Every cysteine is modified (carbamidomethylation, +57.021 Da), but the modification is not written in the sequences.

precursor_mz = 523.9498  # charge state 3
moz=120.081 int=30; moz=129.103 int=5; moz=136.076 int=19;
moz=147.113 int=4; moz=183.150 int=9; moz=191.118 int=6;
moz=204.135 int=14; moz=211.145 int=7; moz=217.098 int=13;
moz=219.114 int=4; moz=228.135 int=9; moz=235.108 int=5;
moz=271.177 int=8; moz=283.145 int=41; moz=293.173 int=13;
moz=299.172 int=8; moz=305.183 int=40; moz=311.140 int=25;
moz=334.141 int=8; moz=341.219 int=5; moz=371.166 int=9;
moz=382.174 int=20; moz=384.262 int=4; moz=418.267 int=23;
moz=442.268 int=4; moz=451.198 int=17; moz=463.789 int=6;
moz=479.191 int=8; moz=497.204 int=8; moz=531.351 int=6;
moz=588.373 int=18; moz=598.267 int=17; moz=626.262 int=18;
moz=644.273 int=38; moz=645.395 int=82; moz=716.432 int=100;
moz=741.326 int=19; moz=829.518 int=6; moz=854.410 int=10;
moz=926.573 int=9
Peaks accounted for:
147.113: y1
204.135: y2
305.183: y3
418.267: y4
531.351: y5
588.373: y6
645.395: y7
716.432: y8
829.518: y9
926.573: y10
463.789: y10²⁺
311.140: b2
382.174: b3
644.273: b5
741.326: b6
854.410: b7
129.103: y1-H2O
626.262: b5-H2O
283.145: a2
183.150: int PL-CO
191.118: int AF-CO
211.145: int PL
219.114: int AF
228.135: int GGL
235.108: int YA
299.172: int LAGG
334.141: int AFN[Deamidated]
341.219: int GGLL
497.204: int YAFN[Deamidated]
120.081: imm. F
136.076: imm. Y
Shortlist: {"FYAFN[Deamidated]PLAGGLLTGK": "99%"}
Modified residues: deamidation on N5 | Molecular formula: C76H112N16O20 | Monoisotopic mass: 1568.8239 Da | Mass error: +2.3 ppm | Share of listed intensity explained: 87% | Cleavages seen: 12 of 14 | Organism: Homo sapiens | Measured neutral mass: 1568.828 Da

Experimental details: Taxonomy: Homo sapiens. Digestion: trypsin. Which fragmentation method? HCD.